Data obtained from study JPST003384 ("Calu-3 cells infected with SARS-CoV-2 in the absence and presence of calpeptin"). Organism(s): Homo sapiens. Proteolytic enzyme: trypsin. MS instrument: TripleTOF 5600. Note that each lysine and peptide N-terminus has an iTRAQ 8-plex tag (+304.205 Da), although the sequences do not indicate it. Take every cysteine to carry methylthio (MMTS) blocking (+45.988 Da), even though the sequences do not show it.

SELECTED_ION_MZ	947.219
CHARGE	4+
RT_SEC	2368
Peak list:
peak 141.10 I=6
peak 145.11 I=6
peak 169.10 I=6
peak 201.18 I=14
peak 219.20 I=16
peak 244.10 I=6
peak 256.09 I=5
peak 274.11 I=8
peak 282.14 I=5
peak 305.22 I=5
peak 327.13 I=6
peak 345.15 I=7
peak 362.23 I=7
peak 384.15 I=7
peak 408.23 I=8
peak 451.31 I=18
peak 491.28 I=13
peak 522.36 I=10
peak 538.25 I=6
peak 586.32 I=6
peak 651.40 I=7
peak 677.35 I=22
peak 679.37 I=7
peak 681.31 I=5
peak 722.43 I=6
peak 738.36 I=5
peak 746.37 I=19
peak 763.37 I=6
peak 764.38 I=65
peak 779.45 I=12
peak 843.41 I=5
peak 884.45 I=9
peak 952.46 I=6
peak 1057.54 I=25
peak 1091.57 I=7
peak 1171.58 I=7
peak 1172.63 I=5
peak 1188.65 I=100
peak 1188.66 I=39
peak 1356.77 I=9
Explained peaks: internal-PA-CO = 141.10 | internal-PA = 169.10 | internal-GES-H2O = 256.09 | internal-GES = 274.11 | y1 = 451.31 | b2 = 491.28 | y2 = 522.36 | y9-NH3++ = 586.32 | y3 = 651.40 | b4 = 677.35 | y4 = 722.43 | b5-H2O = 746.37 | b5 = 764.38 | y5 = 779.45 | b6-H2O = 843.41 | y15-NH3++ = 884.45 | b8 = 1057.54 | b9 = 1171.58 | y9 = 1188.65 | y11 = 1356.77
Top candidate: GEGESPPVNGTDEAAGATGDAIEPAPPSQGAEAK [0.90]
Modified residues: only the fixed ones
Elemental formula: C145[13C]14H253N43[15N]2O61
Share of listed intensity explained: 67%
Bonds covered: 12 of 33
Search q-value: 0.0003
Taxon: Homo sapiens
Neutral mass: 3784.847 Da